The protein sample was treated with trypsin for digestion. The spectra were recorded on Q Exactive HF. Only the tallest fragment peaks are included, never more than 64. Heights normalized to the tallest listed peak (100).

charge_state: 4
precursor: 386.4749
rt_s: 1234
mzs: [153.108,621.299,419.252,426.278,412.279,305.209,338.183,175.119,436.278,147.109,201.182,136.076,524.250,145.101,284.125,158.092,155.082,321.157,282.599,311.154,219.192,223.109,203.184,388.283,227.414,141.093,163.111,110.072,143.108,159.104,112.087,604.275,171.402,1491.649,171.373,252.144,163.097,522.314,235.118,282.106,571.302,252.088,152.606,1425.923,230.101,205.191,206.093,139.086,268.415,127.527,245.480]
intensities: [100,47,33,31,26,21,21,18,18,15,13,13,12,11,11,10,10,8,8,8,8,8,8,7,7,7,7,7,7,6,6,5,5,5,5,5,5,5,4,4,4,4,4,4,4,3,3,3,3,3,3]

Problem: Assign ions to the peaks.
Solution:
175.12: y1
338.18: y2
524.25: y4
621.30: y5
311.15: y5^2
419.25: b1
426.28: b2^2
158.09: y1-NH3
321.16: y2-NH3
604.28: y5-NH3
284.13: int PGE
112.09: imm R-NH3
136.08: imm Y

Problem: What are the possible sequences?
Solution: [iTRAQ8plex]-NK[iTRAQ8plex]APGEYR - 0.99

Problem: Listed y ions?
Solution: y1, y2, y4 and y5.

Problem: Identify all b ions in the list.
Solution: b1 and b2.